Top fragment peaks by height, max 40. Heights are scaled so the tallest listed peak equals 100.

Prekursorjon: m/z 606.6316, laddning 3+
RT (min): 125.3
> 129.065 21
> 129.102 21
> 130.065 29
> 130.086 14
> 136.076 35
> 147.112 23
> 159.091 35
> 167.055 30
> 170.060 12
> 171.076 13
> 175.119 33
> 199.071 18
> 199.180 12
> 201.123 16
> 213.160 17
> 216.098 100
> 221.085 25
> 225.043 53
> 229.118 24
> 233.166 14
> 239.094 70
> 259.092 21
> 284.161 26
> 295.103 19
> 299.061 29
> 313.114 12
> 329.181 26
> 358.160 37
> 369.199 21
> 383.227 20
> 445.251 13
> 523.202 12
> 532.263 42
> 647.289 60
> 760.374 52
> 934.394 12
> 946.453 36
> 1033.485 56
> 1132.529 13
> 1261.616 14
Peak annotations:
  136.076 imm. Y
  159.091 imm. W
  175.119 y1+
  199.071 b2-NH3+
  201.123 int VE-CO
  213.160 int LV
  216.098 b2+
  229.118 int VE
  259.092 int EE
  329.181 b3+
  358.160 int VEE
  369.199 y3+
  532.263 y4+
  647.289 y5+
  760.374 y6+
  946.453 y7+
  1033.485 y8+
ID: TNLVEEVSWLDYGHR (99%)
Modifications: none
Molecular formula: C81H120N22O26
Monoisotopic mass: 1816.8744 Da
Precursor error: -0.8 ppm
Matched intensity: 55%
Cleavages seen: 9 of 14
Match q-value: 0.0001
Measured neutral mass: 1816.873 Da
Residues the ladder does not order: T1-N2, V4-V7, G13-H14

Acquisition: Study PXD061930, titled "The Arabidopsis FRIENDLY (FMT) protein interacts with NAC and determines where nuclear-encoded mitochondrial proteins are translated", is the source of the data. organism=Arabidopsis thaliana. Sample details: material: seedlings; time: 8 days growth, 6 h biotin labelling; medium: liquid medium; extract: streptavidin-purified biotinylated proteins, on-bead trypsin digest. For digestion, trypsin was used. Measured on Q Exactive Plus.